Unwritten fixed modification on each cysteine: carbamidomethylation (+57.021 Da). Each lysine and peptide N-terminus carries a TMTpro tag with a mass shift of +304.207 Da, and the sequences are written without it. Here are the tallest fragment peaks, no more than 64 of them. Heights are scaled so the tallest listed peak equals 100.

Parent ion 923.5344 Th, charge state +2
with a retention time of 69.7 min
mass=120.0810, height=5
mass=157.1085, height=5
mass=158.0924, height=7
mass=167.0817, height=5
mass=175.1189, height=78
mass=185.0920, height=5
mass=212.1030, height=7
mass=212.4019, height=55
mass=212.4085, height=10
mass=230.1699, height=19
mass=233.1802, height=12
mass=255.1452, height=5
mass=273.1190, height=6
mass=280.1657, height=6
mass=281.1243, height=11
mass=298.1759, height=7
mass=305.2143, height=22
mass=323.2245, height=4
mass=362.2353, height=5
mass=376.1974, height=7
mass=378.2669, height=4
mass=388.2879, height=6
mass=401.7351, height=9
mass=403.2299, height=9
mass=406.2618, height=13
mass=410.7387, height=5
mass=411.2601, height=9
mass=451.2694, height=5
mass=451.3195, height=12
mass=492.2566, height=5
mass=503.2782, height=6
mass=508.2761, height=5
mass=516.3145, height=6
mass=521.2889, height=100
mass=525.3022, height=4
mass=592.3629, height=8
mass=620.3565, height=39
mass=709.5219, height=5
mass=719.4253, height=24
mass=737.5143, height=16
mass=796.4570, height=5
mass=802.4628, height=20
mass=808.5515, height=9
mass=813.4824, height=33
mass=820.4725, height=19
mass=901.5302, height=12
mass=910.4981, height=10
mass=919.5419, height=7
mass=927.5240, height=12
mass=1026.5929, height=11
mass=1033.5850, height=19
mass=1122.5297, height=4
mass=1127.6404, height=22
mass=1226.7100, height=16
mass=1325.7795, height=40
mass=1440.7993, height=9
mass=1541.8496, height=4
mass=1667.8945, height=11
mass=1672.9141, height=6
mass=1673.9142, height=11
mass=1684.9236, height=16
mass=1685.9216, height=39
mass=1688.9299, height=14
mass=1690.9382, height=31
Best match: TDVVTVNPSIIIDR
Conf.: very high, 99%
Could also be: -
Chemical formula: C75[13C]7H141N19[15N]2O26
Mass error: +0.6 ppm
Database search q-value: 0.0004
Measured neutral mass: 1845.054 Da
Residues whose order the peaks leave open: P8-I10, I12-D13
What each peak is: y1 = 175.1189, y3 = 403.2299, y4 = 516.3145, y7 = 813.4824, y8 = 927.5240, y9 = 1026.5929, y10 = 1127.6404, y11 = 1226.7100, y12 = 1325.7795, y13 = 1440.7993, b1 = 406.2618, b2 = 521.2889, b3 = 620.3565, b4 = 719.4253, b5 = 820.4725, b6 = 919.5419, b7 = 1033.5850, y1-H2O = 157.1085, y1-NH3 = 158.0924, y2-NH3 = 273.1190, y7-NH3 = 796.4570, y8-NH3 = 910.4981, b2-H2O = 503.2782, b5-H2O = 802.4628, b6-H2O = 901.5302, a1 = 378.2669, a3 = 592.3629, int. PS-H2O = 167.0817, int. PS = 185.0920, int. NP = 212.1030, int. PSI-H2O = 280.1657, int. PSI = 298.1759, int. PSII = 411.2601, intact tag = 305.2143

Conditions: The sample was prepared from Rattus norvegicus. Experimental condition: material: whole brain. Protease used: trypsin. Acquisition: HCD on Orbitrap Fusion.